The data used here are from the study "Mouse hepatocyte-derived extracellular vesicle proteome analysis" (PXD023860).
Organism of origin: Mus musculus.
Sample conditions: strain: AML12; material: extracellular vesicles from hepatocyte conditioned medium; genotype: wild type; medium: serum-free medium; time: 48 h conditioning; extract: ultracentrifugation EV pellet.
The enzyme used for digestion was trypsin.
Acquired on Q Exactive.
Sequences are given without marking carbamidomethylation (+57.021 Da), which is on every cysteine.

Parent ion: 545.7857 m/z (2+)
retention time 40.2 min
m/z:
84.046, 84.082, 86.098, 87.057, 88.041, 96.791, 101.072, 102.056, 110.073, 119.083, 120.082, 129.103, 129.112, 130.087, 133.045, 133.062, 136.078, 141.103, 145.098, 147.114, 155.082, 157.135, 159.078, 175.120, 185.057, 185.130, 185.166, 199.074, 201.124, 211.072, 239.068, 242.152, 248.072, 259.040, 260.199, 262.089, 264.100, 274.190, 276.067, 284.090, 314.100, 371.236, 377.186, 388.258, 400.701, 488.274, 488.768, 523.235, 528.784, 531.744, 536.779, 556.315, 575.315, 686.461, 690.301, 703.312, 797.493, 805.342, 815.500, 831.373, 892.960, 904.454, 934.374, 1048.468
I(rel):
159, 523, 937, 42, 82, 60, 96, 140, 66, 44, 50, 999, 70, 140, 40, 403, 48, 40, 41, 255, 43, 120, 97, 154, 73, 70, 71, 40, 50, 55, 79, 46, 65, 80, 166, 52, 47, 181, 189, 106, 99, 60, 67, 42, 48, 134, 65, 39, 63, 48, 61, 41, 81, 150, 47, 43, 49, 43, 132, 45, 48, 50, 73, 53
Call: DCEGKLQLK
Probability: 0.99
Mods: only the fixed ones
Elemental formula: C45H79N13O16S
Bonds covered: 6 of 8
Measured neutral mass: 1089.557 Da
Order taken from the database: G4-L6
Peaks accounted for:
m/z 147.114: y1
m/z 260.199: y2
m/z 388.258: y3
m/z 686.461: y6
m/z 815.500: y7
m/z 488.274: y8++
m/z 276.067: b2
m/z 703.312: b6
m/z 831.373: b7
m/z 129.103: y1-H2O
m/z 130.087: y1-NH3
m/z 371.236: y3-NH3
m/z 797.493: y7-H2O
m/z 88.041: a1
m/z 248.072: a2
m/z 536.779: precursor-H2O++
m/z 84.046: imm(E-H2O)
m/z 84.082: imm(K-NH3)
m/z 86.098: imm(L/I)
m/z 101.072: imm(Q)
m/z 102.056: imm(E)
m/z 133.045: imm(C(cam))